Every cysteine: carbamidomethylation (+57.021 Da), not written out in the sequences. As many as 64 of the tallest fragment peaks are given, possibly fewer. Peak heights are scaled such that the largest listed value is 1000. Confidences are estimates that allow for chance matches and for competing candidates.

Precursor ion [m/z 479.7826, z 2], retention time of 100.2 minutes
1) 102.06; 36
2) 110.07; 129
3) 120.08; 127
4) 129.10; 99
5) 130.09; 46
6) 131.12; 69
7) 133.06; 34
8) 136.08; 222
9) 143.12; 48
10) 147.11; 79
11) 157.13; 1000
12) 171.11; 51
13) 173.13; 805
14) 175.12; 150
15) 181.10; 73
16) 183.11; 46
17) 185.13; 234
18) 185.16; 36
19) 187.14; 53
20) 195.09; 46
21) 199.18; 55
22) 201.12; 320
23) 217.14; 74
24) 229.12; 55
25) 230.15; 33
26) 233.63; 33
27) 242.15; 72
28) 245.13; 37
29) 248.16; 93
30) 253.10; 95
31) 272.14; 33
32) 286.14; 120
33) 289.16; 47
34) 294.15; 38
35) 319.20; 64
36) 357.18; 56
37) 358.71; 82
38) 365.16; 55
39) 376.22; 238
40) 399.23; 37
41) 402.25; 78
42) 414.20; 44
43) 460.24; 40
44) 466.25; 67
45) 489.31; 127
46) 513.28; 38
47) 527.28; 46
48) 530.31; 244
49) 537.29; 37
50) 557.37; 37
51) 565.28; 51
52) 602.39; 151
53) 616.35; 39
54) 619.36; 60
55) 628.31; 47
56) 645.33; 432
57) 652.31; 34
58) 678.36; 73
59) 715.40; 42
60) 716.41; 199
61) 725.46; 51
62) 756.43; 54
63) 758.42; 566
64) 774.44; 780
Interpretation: ALGDLIGATK
Certainty: almost certain
Modified residues: none; Elemental formula: C42H75N11O14; Monoisotopic mass: 957.5495 Da; Precursor mass error: +1.2 ppm; Matched intensity: 39%; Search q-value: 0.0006; Source protein: Talin-1 (TLN1, P54939); Protein positions: 2089-2098; Observed mass: 957.551 Da
Fragment ions: y1-H2O (129.10), y1-NH3 (130.09), y1 (147.11), a2 (157.13), b2 (185.13), y2-H2O (230.15), b3 (242.15), y2 (248.16), int(LGD) (286.14), y3 (319.20), b4 (357.18), y4 (376.22), int(LGDL) (399.23), y5 (489.31), y6 (602.39), y8-H2O (756.43), y8 (774.44)

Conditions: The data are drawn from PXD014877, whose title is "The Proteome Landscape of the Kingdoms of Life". Cleaved with trypsin. Instrument: Q Exactive; fragmentation: HCD.